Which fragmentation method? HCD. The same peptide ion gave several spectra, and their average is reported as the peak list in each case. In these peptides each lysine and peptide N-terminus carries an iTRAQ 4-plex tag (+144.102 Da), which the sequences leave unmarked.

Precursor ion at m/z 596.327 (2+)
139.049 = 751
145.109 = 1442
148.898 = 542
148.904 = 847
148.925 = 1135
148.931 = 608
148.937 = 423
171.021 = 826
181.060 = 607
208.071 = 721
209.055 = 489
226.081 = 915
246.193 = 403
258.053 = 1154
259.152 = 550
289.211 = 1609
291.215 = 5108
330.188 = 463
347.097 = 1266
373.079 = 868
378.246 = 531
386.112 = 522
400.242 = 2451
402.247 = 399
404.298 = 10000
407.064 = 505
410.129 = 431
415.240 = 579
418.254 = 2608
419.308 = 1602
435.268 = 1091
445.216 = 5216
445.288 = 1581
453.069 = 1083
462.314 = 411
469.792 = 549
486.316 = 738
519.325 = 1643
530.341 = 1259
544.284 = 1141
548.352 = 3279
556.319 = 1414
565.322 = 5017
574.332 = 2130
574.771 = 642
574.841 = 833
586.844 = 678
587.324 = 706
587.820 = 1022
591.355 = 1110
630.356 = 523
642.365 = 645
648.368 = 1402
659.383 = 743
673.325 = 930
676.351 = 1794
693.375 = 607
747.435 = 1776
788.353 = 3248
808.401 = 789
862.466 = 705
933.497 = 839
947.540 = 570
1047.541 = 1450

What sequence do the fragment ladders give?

The neutral mass of the precursor (m/z 596.327, 2+) is 1190.639 Da.

Series: y; read from: C-terminus; start: water plus a proton (19.018):
y1 291.215: +272.197 = K(+144.10)
y2 404.298: +113.083 = L/I
y3 519.325: +115.027 = D
y4 648.368: +129.043 = E
y5 747.435: +99.067 = V
y6 862.466: +115.031 = D
y7 933.497: +71.031 = A
What is left from the last y ion to MH+: 258.15 = N with the terminal +144.10

b ions in order from the N-terminus, measured from a proton (1.007):
b1 259.152: +258.145 = N with the terminal +144.10
b2 330.188: +71.036 = A
b3 445.216: +115.028 = D
b4 544.284: +99.068 = V
b5 673.325: +129.041 = E
b6 788.353: +115.028 = D
Between the last b ion and the whole peptide (MH+ - H2O): 385.28 = possibly K(+144.10) + L/I

The matched peptide reads NADVEDLK and has a calculated mass of 1190.639 Da. Caveat: nothing in these steps tells L from I.

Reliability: 0.99
What each peak is: y1 at 291.22, y2 at 404.30, y3 at 519.33, y4 at 648.37, y5 at 747.44, y6 at 862.47, y7 at 933.50, b1 at 259.15, b2 at 330.19, b3 at 445.22, b4 at 544.28, b5 at 673.33, b6 at 788.35, y4-H2O at 630.36, prec-H2O^2+ at 587.32, intact tag at 145.11, prec-H2O^2+ 13C at 587.82